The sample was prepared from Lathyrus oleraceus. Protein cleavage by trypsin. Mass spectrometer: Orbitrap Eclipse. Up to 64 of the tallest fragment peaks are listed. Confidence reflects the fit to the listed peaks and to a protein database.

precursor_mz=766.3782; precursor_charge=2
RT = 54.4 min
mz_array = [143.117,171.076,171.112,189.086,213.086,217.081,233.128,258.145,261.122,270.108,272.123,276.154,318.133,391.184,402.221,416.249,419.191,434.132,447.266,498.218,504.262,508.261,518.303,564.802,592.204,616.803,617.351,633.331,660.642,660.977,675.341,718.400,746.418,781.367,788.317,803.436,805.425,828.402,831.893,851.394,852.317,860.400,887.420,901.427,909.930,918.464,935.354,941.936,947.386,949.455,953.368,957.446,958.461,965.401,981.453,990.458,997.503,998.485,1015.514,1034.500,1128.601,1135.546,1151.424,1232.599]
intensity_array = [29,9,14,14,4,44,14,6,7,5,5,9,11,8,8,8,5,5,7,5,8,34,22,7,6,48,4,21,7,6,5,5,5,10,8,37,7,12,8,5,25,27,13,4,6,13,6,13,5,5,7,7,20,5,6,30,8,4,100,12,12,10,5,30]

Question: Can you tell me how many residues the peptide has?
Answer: 14 residues in total.

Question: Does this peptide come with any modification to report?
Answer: No, none to report.

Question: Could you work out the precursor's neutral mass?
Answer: 1530.742 Da = 2 × (m/z − 1.00728).

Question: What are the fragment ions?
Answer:
- 143.12: a2
- 171.11: b2
- 258.15: y2-H2O
- 276.15: y2
- 391.18: y3
- 504.26: y4
- 616.80: y11++
- 617.35: y5
- 718.40: y6
- 805.43: y7
- 1034.50: y9
- 1135.55: y10
- 1232.60: y11

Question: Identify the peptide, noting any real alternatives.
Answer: GIEPTDNSTLLDEK
Reliability: 0.99
Also possible: -

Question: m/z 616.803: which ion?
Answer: m/z 616.803 is assigned as y11++, that is, the last 11 residues (PTDNSTLLDEK), charge 2+.

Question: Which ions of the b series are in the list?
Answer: b2.